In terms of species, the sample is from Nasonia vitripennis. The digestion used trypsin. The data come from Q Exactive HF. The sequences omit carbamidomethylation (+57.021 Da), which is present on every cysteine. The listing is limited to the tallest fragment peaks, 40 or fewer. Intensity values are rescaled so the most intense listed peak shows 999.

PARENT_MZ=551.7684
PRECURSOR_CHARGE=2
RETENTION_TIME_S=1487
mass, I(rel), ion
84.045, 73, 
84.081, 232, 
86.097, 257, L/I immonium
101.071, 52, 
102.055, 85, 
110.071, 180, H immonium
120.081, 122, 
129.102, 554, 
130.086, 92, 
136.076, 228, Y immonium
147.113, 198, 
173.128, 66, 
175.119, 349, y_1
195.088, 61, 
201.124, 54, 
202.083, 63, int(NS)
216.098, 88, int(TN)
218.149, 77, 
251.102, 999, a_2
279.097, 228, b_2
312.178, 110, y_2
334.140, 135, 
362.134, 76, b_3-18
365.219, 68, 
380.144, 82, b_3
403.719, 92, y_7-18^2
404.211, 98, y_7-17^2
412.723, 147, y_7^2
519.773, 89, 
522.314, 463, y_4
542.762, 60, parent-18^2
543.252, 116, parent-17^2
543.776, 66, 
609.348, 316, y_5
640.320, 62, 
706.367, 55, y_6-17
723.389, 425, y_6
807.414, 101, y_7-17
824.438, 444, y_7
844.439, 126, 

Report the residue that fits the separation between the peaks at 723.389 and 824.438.
For a gap of 101.049, the match is threonine (T), with residue mass 101.048.

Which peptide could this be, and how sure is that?
DYTNSPLHR [99%]

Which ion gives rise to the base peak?
What appears at m/z 251.102 is a_2, namely the first 2 residues (DY), charge 1+, minus CO.

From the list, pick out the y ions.
y1, y2, y4, y5, y6 and y7.

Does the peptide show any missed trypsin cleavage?
No missed cleavages.

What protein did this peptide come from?
RRM domain-containing protein (A0A7M7H7S5), residues 486 to 494; the same sequence is also encoded elsewhere (other genes: 14).